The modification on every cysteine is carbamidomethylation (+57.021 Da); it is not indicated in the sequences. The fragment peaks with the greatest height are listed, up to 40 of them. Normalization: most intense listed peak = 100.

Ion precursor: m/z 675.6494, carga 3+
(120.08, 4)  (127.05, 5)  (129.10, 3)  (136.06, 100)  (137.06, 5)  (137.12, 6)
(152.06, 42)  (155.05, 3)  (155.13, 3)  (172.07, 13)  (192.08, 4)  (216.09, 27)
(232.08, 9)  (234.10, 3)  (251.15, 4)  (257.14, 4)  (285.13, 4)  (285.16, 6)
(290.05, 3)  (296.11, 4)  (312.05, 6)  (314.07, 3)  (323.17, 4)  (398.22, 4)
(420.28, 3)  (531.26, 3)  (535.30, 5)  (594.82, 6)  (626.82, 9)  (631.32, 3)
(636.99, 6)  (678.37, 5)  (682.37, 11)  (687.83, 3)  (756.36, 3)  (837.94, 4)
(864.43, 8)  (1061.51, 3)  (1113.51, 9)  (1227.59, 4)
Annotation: 172.07: b2, 682.37: b6, 864.43: y7, 137.12: y1-H2O, 285.16: b3, 535.30: b5, 678.37: y5, 120.08: Imm-F, 155.05: b2-NH3, 155.13: y1, 1061.51: y9-H3PO4, 531.26: y9-H3PO4²⁺, 420.28: y3
Best match: GNLLHFPSS(ph)QGEEEK(+8)EK(+8)
Assignment confidence: 0.90
Could also be: GNLLHFPS(ph)SQGEEEK(+8)EK(+8) [0.05]
The site of the modification is ambiguous.
Formula: C71[13C]12H130N19[15N]4O33P; Monoisotopic mass: 2023.9223 Da; Error: +2.0 ppm; Matched intensity: 21%; Bond coverage: 8 of 16; Protein: TP53-binding protein 1 (TP53BP1, Q12888); Residues: 1060-1076; Protein's organism: Homo sapiens; Neutral mass: 2023.926 Da

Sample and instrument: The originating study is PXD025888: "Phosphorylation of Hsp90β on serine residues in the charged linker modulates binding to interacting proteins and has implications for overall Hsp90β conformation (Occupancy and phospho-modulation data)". The biological material was derived from Homo sapiens. Note that the instrument was Orbitrap Fusion.